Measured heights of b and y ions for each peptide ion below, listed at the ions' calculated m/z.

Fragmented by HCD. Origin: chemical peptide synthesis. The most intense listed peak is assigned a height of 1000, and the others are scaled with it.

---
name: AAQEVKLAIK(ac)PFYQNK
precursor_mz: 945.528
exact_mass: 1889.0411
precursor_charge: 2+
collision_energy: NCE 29
mz_array: [136.074, 143.081, 147.113, 261.156, 271.140, 389.214, 400.183, 499.251, 547.832, 552.278, 627.346, 696.406, 699.346, 740.430, 745.940, 796.399, 811.467, 874.491, 924.551, 966.504, 1079.588, 1094.657, 1150.625, 1263.710, 1338.778, 1391.805, 1490.873, 1501.841, 1619.916, 1629.900]
intensity_array: [30, 60, 50, 210, 210, 150, 570, 330, 20, 170, 60, 80, 60, 290, 50, 1000, 230, 10, 170, 370, 180, 310, 320, 310, 20, 240, 50, 20, 20, 20]
assignment: ["imm Y", "b2", "y1", "y2", "b3", "y3", "b4", "b5", "b10 2+", "y4", "b6", "y11 2+", "y5", "b7", "y12 2+", "y6", "b8", "y14 2+", "b9", "y7", "y8", "b10", "y9", "y10", "b12", "y11", "y12", "b13", "y13", "b14"]

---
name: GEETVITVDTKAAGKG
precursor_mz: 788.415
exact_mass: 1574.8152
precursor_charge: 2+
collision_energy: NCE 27
mz_array: [187.071, 204.134, 261.156, 316.114, 332.193, 403.230, 417.162, 474.261, 516.230, 530.803, 531.325, 580.338, 629.314, 630.862, 632.373, 695.383, 730.362, 747.400, 750.899, 759.904, 829.430, 846.468, 944.457, 947.516, 1060.600, 1159.668, 1244.637, 1260.716, 1315.674, 1372.695, 1389.758]
intensity_array: [270, 50, 120, 170, 80, 110, 300, 20, 370, 80, 80, 80, 150, 180, 210, 160, 80, 310, 50, 20, 20, 310, 20, 990, 1000, 190, 40, 80, 60, 30, 20]
assignment: ["b2", "y2", "y3", "b3", "y4", "y5", "b4", "y10 2+", "b5", "y11 2+", "y6", "y12 2+", "b6", "y13 2+", "y7", "y14 2+", "b7", "y8", "b15 2+", "y15 2+", "b8", "y9", "b9", "y10", "y11", "y12", "b12", "y13", "b13", "b14", "y14"]

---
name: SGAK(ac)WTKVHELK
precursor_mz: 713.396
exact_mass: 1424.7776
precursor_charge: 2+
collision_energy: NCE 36
mz_array: [145.061, 147.113, 216.098, 260.197, 386.203, 389.239, 526.298, 572.283, 583.801, 605.851, 625.367, 753.462, 854.509, 900.494, 1040.589]
intensity_array: [390, 980, 430, 680, 840, 180, 910, 370, 200, 300, 330, 150, 1000, 340, 1000]
assignment: ["b2", "y1", "b3", "y2", "b4", "y3", "y4", "b5", "b10 2+", "y9 2+", "y5", "y6", "y7", "b8", "y8"]

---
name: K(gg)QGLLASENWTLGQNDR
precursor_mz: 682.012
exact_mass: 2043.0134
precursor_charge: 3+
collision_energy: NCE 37
mz_array: [175.119, 290.146, 371.204, 404.189, 428.225, 532.247, 541.309, 589.269, 654.393, 702.353, 725.430, 803.401, 812.462, 941.505, 989.480, 1055.548, 1103.523]
intensity_array: [270, 30, 100, 80, 30, 90, 70, 1000, 140, 690, 110, 630, 50, 60, 150, 70, 70]
assignment: ["y1", "y2", "b2", "y3", "b3", "y4", "b4", "y5", "b5", "y6", "b6", "y7", "b7", "b8", "y8", "b9", "y9"]

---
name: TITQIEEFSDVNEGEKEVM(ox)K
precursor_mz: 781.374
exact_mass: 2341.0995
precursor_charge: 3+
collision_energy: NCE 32
mz_array: [147.113, 215.139, 294.148, 316.187, 393.217, 418.713, 444.245, 522.259, 540.255, 557.329, 589.790, 647.303, 650.354, 690.819, 764.353, 779.397, 828.875, 836.418, 893.396, 949.938, 962.483, 965.461, 1013.967, 1024.987, 1064.491, 1079.504, 1178.572, 1293.599, 1380.631, 1527.700, 1656.742, 1785.785]
intensity_array: [143, 1000, 325, 221, 169, 39, 182, 130, 39, 78, 104, 91, 156, 247, 364, 26, 299, 299, 532, 480, 13, 143, 65, 13, 273, 325, 143, 104, 195, 91, 52, 39]
assignment: ["y1", "b2", "y2", "b3", "y3", "y7 2+", "b4", "y4", "y9 2+", "b5", "y10 2+", "y11 2+", "y5", "y12 2+", "y13 2+", "y6", "y14 2+", "y7", "y15 2+", "y16 2+", "b8", "y8", "y17 2+", "b18 2+", "y18 2+", "y9", "y10", "y11", "y12", "y13", "y14", "y15"]

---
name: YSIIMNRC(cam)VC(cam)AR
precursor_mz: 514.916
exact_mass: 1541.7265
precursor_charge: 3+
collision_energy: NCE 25
mz_array: [251.103, 364.187, 406.187, 468.219, 533.739, 590.281, 646.823, 665.286, 690.339]
intensity_array: [190, 30, 10, 90, 460, 830, 1000, 10, 880]
assignment: ["b2", "b3", "y3", "y7 2+", "y8 2+", "y9 2+", "y10 2+", "y5", "y11 2+"]

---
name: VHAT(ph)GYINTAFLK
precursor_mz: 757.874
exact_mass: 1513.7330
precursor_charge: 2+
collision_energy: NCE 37
mz_array: [147.113, 237.135, 260.197, 308.172, 407.265, 478.302, 579.350, 693.393, 709.271, 806.477, 822.355, 936.398, 1026.562]
intensity_array: [400, 1000, 260, 260, 160, 140, 80, 150, 130, 110, 80, 70, 170]
assignment: ["y1", "b2", "y2", "b3", "y3", "y4", "y5", "y6", "b6", "y7", "b7", "b8", "y9"]

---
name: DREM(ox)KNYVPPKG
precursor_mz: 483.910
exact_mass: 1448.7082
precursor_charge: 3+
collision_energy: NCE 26
mz_array: [199.624, 204.134, 272.135, 301.187, 338.658, 395.679, 398.240, 401.178, 477.211, 497.308, 525.276, 526.745, 548.213, 575.271, 623.798, 660.372, 676.308, 774.414, 790.351]
intensity_array: [30, 50, 20, 80, 50, 130, 1000, 60, 230, 160, 40, 530, 90, 190, 180, 90, 130, 30, 20]
assignment: ["y4 2+", "y2", "b2", "y3", "b5 2+", "b6 2+", "y4", "b3", "b7 2+", "y5", "y9 2+", "b8 2+", "b4", "b9 2+", "b10 2+", "y6", "b5", "y7", "b6"]